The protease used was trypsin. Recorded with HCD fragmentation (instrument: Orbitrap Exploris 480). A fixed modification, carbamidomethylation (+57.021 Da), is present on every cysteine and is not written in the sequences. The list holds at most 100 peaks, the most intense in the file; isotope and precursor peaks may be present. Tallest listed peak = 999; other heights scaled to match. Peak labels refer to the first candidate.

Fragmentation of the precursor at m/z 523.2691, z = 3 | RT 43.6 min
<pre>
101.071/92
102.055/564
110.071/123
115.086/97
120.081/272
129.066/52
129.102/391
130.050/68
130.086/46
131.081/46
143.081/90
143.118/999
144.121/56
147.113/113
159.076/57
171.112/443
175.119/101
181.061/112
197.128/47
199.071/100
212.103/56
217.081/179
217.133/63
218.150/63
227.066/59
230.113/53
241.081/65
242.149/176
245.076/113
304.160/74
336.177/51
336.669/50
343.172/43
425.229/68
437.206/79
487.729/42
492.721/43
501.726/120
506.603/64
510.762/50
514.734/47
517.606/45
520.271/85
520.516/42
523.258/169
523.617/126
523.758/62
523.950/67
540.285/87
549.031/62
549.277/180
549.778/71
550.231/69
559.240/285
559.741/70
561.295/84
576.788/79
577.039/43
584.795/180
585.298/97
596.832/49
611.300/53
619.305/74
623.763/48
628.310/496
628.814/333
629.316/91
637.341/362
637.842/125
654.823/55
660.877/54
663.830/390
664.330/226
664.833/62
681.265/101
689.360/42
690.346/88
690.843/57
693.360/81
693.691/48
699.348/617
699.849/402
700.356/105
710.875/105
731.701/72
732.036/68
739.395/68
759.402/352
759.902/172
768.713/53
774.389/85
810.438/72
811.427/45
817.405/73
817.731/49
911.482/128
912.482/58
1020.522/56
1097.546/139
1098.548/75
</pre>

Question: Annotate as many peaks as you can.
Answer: 147.113 (y1 +K); 218.150 (y2 +A); 611.300 (y5 +EYT); 739.395 (y6 +K); 810.438 (y7 +A); 911.482 (y8 +T); 1097.546 (y10 +GE); 549.277 (y10^2+); 584.795 (y11^2+ +A); 628.310 (y12^2+ +S); 663.830 (y13^2+ +A); 699.348 (y14^2+ +A); 171.112 (b2 +GL); 242.149 (b3 +A); 129.102 (y1-H2O); 130.086 (y1-NH3); 619.305 (y12-H2O^2+); 654.823 (y13-H2O^2+); 690.346 (y14-H2O^2+); 143.118 (a2); 101.071 (AG-CO internal); 115.086 (AA-CO internal); 129.066 (AG internal); 131.081 (AS-CO internal); 143.081 (AA internal); 159.076 (AS internal); 212.103 (AAS-H2O internal); 230.113 (AAS internal); 102.055 (imm. E); 144.121 (a2 13C); 549.778 (y10^2+ 13C); 585.298 (y11^2+ 13C); 628.814 (y12^2+ 13C); 629.316 (y12^2+ 13C2); 664.330 (y13^2+ 13C); 664.833 (y13^2+ 13C2); 690.843 (y14-H2O^2+ 13C); 699.849 (y14^2+ 13C); 700.356 (y14^2+ 13C2); 912.482 (y8 13C); 1098.548 (y10 13C)

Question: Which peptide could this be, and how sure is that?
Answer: {"GLAASAGETAKEYTAK": 0.99}

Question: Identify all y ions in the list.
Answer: y1, y2, y5, y6, y7, y8, y10, y11, y12, y13 and y14.

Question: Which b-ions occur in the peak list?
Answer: b2 and b3.

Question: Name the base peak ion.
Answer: The ion a2 accounts for m/z 143.118: the first 2 residues (GL), charge 1+, minus CO.

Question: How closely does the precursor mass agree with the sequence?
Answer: Expected m/z 523.2703; deviation -2.2 ppm.